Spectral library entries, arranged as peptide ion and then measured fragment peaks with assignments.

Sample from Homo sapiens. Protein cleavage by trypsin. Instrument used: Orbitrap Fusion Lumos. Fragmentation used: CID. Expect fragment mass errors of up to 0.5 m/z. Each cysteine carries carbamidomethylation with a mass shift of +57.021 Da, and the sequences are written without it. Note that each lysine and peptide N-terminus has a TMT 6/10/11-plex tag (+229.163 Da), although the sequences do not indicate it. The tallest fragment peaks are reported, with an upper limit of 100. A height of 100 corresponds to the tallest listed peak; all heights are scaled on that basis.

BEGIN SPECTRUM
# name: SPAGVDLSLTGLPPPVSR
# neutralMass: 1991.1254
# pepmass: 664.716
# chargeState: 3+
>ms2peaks
326.89 = 7 <y6++>; 376.31 = 12; 435.42 = 3; 470.04 = 6; 472.26 = 1; 479.02 = 5; 489.43 = 17; 517.66 = 2; 526.55 = 26 <b9-H2O++>; 527.36 = 1;
535.59 = 6 <b9++>; 555.33 = 2 <y5>; 562.34 = 2 <y11++>; 564.25 = 1; 568.04 = 2; 571.43 = 4; 577.17 = 13 <b10-H2O++>; 586.17 = 20 <b10++>; 587.03 = 1; 592.87 = 1;
596.51 = 2; 604.62 = 2; 605.70 = 100 <b11-H2O++>; 607.27 = 4; 611.97 = 14; 614.66 = 3; 620.93 = 4; 625.35 = 1; 629.93 = 1; 638.94 = 4;
641.49 = 2 <b5>; 642.44 = 2; 644.47 = 1; 647.12 = 3; 648.40 = 2; 652.44 = 62 <y6>; 653.43 = 33 <y6 13C>; 654.53 = 1; 655.92 = 2; 671.23 = 6;
717.43 = 12; 719.91 = 2; 744.02 = 34; 752.86 = 3; 753.47 = 9; 754.49 = 2; 756.44 = 1; 765.48 = 3 <y7>; 766.57 = 2; 809.55 = 14;
822.57 = 6 <y8>; 823.51 = 6; 866.49 = 1; 869.56 = 3 <b7>; 870.57 = 2; 923.70 = 2 <y9>; 924.65 = 2; 938.55 = 2; 939.59 = 2; 956.64 = 1;
957.59 = 1; 1228.80 = 1; 1340.84 = 2 <b12>; 1341.80 = 4
END SPECTRUM
Reliability: firm